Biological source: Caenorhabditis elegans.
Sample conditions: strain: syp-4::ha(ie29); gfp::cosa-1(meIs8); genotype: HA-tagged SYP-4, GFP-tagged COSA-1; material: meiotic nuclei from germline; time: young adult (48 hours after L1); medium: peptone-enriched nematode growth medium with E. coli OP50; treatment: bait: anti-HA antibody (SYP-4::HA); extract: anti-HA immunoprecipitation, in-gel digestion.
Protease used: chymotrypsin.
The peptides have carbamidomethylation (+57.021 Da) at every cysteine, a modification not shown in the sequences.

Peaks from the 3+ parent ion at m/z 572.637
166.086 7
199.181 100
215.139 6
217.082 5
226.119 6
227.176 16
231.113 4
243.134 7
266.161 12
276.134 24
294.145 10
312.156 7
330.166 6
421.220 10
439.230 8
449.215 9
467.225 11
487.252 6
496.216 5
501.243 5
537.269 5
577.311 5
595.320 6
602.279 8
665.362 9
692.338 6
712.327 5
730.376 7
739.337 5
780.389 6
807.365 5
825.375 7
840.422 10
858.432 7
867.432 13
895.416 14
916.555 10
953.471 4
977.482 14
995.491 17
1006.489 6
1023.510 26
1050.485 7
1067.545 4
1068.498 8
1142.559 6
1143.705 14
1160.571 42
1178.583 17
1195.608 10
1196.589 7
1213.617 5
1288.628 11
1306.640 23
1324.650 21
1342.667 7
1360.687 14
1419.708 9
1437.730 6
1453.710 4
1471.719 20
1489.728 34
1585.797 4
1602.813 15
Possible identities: {"LIESIHKDDKDKQF": "99%"}
PTMs: none
Share of listed intensity explained: 58%
Bonds covered: 11 of 13
Precursor neutral mass: 1714.889 Da
Annotation:
mz,ion
199.18,a2
1160.57,y9
1489.73,y12
1023.51,y8
276.13,y2-H2O
1471.72,y12-H2O
227.18,b2
1602.81,y13
895.42,y7
1360.69,y11
266.16,internal HK
467.23,internal ESIH
294.15,y2
665.36,y5
1342.67,y11-H2O
243.13,internal IE
166.09,y1
312.16,internal IES-H2O
780.39,y6
1006.49,y8-NH3
487.25,internal KDDK
1142.56,y9-H2O
330.17,internal IES
215.14,internal IE-CO
537.27,y4
217.08,internal ES
496.22,internal HKDD
1585.80,y13-NH3